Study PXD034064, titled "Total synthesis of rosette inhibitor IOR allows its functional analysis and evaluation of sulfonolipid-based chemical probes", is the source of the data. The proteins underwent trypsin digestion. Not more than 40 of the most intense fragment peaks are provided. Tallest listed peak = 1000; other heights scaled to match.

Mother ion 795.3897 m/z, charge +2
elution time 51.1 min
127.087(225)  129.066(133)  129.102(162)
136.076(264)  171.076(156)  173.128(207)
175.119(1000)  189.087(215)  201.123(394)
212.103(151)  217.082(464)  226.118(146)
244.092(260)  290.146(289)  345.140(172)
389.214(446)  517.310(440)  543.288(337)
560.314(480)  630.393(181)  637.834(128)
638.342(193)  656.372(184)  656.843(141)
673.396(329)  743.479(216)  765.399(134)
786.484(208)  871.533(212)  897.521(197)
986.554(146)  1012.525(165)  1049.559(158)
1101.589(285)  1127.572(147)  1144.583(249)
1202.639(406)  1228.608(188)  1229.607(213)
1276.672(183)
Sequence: no reliable match
Precursor neutral mass: 1588.765 Da